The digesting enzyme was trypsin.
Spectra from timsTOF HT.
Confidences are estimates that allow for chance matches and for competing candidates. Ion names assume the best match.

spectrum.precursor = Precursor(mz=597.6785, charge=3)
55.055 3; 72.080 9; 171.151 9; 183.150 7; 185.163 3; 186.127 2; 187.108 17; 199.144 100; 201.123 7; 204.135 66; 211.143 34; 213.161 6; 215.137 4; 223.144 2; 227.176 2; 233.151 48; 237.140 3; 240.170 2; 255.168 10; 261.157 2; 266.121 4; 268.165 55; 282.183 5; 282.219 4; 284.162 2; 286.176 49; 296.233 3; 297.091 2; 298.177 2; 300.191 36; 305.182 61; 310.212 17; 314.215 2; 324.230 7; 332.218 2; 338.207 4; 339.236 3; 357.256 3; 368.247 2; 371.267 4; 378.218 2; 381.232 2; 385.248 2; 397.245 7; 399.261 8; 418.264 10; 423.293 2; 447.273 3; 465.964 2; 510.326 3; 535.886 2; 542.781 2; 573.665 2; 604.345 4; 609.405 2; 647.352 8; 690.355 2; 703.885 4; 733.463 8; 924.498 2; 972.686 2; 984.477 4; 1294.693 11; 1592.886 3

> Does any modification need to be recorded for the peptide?
Nope.

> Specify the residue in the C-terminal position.
K, lysine.

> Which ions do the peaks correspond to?
204.135 = y2, 305.182 = y3, 418.264 = y4, 604.345 = y5, 984.477 = y8, 647.352 = y11++, 703.885 = y12++, 1592.886 = y14, 199.144 = b2, 286.176 = b3, 385.248 = b4, 187.108 = y2-NH3, 201.123 = y4-NH3++, 268.165 = b3-H2O, 171.151 = a2, 183.150 = internal-LP-CO, 185.163 = internal-VL-CO, 211.143 = internal-LP, 213.161 = internal-VL, 215.137 = internal-LT, 282.183 = internal-SVL-H2O, 300.191 = internal-SVL, 310.212 = internal-VLP, 324.230 = internal-LPI, 397.245 = internal-SVLP, 399.261 = internal-VSVL, 447.273 = internal-PIVH, 690.355 = internal-PIVHQD, 72.080 = immonium V

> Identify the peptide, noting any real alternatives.
VVSVLPIVHQDWLTGK (confidence 0.99)

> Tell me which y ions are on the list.
y2, y3, y4, y5, y8, y11, y12 and y14.